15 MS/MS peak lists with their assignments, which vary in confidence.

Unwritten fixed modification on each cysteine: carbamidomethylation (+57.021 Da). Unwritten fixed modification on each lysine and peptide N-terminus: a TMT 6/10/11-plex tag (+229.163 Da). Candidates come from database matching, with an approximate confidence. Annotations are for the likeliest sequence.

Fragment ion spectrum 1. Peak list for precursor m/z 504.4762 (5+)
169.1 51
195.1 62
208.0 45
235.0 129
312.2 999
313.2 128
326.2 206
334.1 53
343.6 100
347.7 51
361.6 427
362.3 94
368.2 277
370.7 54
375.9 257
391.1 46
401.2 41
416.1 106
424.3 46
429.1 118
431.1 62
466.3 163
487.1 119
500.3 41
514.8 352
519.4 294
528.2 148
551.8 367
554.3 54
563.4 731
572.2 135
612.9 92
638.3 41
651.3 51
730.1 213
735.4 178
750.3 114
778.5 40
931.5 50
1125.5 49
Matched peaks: y6++ at 368.2, y10+++ at 375.9, b2 at 416.1, y8++ at 466.3, y13+++ at 487.1, y9++ at 514.8, y14+++ at 519.4, y15+++ at 551.8, y10-H2O++ at 554.3, y10++ at 563.4, b4-H3PO4 at 572.2, y11++ at 612.9, y5 at 638.3, y13++ at 730.1, y6 at 735.4, y14++ at 778.5, y8 at 931.5
Best match: DASS(ph)PVPPPHVPPPVPPLRPR - 0.75; or DAS(ph)SPVPPPHVPPPVPPLRPR - 0.25
The peaks do not settle the modification site.

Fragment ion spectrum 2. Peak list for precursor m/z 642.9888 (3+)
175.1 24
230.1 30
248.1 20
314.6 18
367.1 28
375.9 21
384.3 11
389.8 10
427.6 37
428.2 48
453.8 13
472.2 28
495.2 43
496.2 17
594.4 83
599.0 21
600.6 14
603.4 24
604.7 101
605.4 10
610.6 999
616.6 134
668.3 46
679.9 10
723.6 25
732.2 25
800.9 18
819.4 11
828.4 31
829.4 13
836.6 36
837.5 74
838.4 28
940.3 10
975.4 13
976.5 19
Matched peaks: y1 at 175.1, b1 at 367.1, y7++ at 427.6, y4 at 472.2, b2 at 495.2, b2 isotope at 496.2, prec-H3PO4+++ at 610.6, b12-H3PO4++ at 828.4, b6-H3PO4 at 975.4
Best match: HQPWQS(ph)PERPLSR - 0.99

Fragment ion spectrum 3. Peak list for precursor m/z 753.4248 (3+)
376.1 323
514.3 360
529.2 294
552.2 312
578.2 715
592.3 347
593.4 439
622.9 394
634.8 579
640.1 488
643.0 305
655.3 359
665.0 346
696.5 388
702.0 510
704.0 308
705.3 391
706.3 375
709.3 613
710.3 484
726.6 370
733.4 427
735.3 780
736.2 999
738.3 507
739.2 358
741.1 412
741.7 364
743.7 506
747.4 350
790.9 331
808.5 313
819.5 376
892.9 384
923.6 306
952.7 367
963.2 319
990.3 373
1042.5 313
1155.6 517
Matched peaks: none made
Best match: no peptide assigned

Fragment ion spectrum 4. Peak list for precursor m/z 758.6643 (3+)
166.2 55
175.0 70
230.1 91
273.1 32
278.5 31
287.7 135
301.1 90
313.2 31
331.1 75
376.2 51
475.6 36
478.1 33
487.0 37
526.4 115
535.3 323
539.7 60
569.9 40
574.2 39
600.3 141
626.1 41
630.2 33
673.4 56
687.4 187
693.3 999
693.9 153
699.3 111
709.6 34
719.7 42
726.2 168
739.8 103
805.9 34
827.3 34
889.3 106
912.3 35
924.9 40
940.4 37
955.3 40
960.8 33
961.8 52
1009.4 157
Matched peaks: y2++ at 166.2, y1 at 175.0, a1 at 273.1, y4++ at 287.7, b1 at 301.1, y2-H2O at 313.2, y2 at 331.1, y8-H2O++ or y13-H3PO4+++ at 526.4, y8++ at 535.3, y9-H3PO4++ at 569.9, y4 at 574.2, b4 at 600.3, prec-H3PO4+++ at 726.2, b7-H3PO4 at 827.3, b8-H3PO4 at 940.4, y7-NH3 at 955.3
Best match: APSDTGS(ph)LS(ph)PPWDQDRR - 0.70; or APSDT(ph)GSLS(ph)PPWDQDRR - 0.20; or APS(ph)DTGSLS(ph)PPWDQDRR - 0.05
The peaks do not settle the modification site.

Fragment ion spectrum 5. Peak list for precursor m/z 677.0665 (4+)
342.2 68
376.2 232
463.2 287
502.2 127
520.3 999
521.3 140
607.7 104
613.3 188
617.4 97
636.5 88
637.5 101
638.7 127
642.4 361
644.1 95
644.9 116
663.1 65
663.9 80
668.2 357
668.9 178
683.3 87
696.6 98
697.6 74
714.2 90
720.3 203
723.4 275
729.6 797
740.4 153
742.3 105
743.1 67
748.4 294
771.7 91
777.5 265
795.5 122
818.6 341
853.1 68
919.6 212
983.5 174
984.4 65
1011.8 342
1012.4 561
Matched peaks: y4++ at 342.2, y1 at 376.2, y2 at 463.2, y3-H2O at 502.2, y3 at 520.3, y3 isotope at 521.3, y10++ at 668.2, y4 at 683.3, b12++ at 714.2, y5 at 740.4, b15++ at 919.6, y7 or b16++ at 983.5, b17++ at 1012.4
Best match: LESIDNHSSTGGQS(ph)DQGYGSK - 0.35; or LESIDNHSS(ph)TGGQSDQGYGSK - 0.25; or LESIDNHS(ph)STGGQSDQGYGSK - 0.20; or LESIDNHSST(ph)GGQSDQGYGSK - 0.10
The peaks do not settle the modification site.

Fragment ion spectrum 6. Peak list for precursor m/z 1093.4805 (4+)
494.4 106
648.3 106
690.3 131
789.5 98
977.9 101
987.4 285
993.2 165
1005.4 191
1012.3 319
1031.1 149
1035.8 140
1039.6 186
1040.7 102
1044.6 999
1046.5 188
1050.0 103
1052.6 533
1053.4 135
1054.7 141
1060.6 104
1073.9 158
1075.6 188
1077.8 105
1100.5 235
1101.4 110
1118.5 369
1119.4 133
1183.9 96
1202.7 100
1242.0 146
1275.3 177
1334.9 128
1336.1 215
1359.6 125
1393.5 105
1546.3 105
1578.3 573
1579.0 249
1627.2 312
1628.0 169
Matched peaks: none made
Best match: unknown

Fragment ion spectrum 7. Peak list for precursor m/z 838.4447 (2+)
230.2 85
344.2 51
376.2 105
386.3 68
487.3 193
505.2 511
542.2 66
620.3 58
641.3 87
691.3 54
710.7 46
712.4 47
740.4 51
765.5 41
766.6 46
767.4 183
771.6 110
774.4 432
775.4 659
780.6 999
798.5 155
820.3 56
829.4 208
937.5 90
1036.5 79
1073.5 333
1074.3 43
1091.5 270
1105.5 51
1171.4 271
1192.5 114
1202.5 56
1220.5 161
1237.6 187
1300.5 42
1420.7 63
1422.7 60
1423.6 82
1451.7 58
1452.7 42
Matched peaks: y1 at 376.2, b1 at 386.3, y2-H2O at 487.3, y2 at 505.2, b3-H3PO4 at 542.2, y3 at 620.3, b4-H3PO4 at 641.3, y4 at 691.3, b5-H3PO4 at 740.4, prec-H2O++ at 829.4, y6 at 937.5, y7 at 1036.5, b8-H3PO4 at 1073.5, b8-H3PO4 isotope at 1074.3, y8-H3PO4 at 1105.5, b8 at 1171.4, y9-H3PO4 at 1192.5, b9-H3PO4 at 1202.5, b9 at 1300.5
Best match: RSS(ph)VVFADEK - 0.75; or RS(ph)SVVFADEK - 0.25
The peaks do not settle the modification site.

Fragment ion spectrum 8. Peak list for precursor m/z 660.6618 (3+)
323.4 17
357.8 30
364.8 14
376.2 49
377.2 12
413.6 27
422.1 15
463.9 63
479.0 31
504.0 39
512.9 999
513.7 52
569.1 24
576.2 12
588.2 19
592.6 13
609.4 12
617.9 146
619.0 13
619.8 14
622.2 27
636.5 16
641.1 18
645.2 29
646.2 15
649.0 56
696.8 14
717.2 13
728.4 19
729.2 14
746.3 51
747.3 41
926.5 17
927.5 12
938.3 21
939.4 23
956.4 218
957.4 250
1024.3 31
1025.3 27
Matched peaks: y5-H3PO4++ at 357.8, y1 at 376.2, y1 isotope at 377.2, y7-H3PO4++ at 463.9, y7++ at 512.9, y9++ at 617.9, y4 at 645.2, y4 isotope at 646.2, b6 at 746.3, b8-H2O at 938.3, b8 at 956.4, y7 at 1024.3
Best match: ASEAASPLPDS(ph)PGDK - 0.99

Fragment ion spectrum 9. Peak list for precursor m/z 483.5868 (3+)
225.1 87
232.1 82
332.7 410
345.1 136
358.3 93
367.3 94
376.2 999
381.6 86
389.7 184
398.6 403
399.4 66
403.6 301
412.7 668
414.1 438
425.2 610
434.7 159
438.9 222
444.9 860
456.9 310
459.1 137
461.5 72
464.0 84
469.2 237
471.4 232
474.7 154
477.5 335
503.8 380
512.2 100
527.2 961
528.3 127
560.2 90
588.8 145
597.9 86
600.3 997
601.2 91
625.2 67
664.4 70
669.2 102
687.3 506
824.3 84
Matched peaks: y2 at 232.1, y6-H3PO4++ at 332.7, y3 at 345.1, b1 at 358.3, y7-H3PO4++ at 376.2, y6++ at 381.6, b5++ at 412.7, y4-H3PO4 at 414.1, y7++ at 425.2, b6++ at 469.2, b2 at 471.4, prec-H2O+++ at 477.5, b7-H3PO4++ at 503.8, y4 at 512.2, b8-H3PO4++ at 560.2, b9-H3PO4++ at 588.8, b3 at 600.3, b3 isotope at 601.2, y5 at 625.2, y6-H3PO4 at 664.4, b4-H2O at 669.2, b4 at 687.3, b5 at 824.3
Best match: QLESHLS(ph)LGR - 0.99

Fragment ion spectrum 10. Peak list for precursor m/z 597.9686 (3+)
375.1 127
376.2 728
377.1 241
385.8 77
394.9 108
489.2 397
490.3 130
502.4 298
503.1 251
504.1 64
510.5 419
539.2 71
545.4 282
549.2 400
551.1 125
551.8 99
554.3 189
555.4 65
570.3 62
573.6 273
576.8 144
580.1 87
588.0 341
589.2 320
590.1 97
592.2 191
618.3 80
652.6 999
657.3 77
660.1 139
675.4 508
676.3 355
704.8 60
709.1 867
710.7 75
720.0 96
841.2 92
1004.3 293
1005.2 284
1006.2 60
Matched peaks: y1 at 376.2, y1 isotope at 377.1, y5-H2O++ at 385.8, y5++ at 394.9, y2 at 489.2, y2 isotope at 490.3, b6++ at 503.1, b7-H3PO4++ at 510.5, b8-H3PO4++ at 539.2, b8++ at 588.0, prec-H2O+++ at 592.2, y3 at 618.3, b9++ at 652.6, y4-H2O at 657.3, b10-H3PO4++ at 660.1, y4 at 675.4, b10++ at 709.1, b5 at 841.2, b6 at 1004.3
Best match: SDS(ph)NQYIGELK - 0.65; or S(ph)DSNQYIGELK - 0.30
The peaks do not settle the modification site.

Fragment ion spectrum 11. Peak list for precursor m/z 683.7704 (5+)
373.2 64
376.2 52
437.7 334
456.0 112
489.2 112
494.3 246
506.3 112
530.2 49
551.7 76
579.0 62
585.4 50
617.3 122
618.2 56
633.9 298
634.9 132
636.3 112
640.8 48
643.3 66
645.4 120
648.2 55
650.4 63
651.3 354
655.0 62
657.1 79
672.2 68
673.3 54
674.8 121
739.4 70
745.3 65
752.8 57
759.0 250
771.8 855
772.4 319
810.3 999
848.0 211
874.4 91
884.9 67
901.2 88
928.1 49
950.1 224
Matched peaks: none made
Best match: unassigned

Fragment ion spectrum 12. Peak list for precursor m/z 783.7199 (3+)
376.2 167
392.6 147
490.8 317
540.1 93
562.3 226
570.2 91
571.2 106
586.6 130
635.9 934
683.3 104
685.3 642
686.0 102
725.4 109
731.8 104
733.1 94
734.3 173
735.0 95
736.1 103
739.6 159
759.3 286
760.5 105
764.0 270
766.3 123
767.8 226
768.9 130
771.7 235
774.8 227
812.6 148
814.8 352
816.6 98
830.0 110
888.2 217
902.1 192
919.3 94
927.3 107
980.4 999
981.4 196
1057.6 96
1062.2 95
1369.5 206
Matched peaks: none made
Best match: none found

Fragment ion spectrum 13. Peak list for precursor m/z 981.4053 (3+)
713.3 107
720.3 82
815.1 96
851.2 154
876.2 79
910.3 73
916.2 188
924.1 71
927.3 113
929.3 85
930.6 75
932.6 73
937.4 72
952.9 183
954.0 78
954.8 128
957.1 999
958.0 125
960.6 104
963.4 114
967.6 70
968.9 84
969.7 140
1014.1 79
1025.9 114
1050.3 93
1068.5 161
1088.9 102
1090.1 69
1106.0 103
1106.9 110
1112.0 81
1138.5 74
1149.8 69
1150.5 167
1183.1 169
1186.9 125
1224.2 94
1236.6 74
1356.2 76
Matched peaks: none made
Best match: no confident match

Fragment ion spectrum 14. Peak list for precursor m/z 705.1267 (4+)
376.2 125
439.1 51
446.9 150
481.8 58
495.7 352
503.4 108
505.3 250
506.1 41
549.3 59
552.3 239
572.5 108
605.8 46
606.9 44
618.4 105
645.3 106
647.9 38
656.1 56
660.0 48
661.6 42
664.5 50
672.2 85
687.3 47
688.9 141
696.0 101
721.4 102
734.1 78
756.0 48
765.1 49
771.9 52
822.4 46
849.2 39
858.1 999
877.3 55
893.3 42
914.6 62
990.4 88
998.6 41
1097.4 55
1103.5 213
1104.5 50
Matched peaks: y1 at 376.2, b7-H3PO4++ at 446.9, b7++ at 495.7, b8-H3PO4++ at 503.4, y2 at 505.3, y2 isotope at 506.1, b8++ or b9-H3PO4++ at 552.3, y3 at 618.4, y9++ at 645.3, b11-H3PO4++ at 672.2, y10++ at 688.9, b11++ at 721.4, y5 at 822.4, y13++ at 858.1, b6 at 877.3, y14++ at 914.6, b7 at 990.4, b16++ at 998.6, b8 at 1103.5, b8 isotope at 1104.5
Best match: ASS(ph)PPQILPQLSPEQLGM(ox)IEK - 0.80; or AS(ph)SPPQILPQLSPEQLGM(ox)IEK - 0.15
The peaks do not settle the modification site.

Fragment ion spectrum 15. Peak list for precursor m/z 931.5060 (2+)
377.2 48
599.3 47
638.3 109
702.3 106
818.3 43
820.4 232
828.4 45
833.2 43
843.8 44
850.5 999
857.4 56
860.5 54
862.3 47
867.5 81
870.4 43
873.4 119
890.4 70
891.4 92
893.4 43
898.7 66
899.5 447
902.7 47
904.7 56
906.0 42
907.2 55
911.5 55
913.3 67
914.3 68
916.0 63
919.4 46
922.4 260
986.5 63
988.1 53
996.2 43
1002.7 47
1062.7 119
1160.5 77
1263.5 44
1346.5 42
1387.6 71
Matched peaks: none made
Best match: no peptide assigned

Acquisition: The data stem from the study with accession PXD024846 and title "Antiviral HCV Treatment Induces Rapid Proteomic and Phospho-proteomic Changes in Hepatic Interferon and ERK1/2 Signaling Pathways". The analysed material came from Homo sapiens. Spectrometer: Orbitrap Fusion. Fragments were measured at unit resolution, so match them within 0.5 m/z.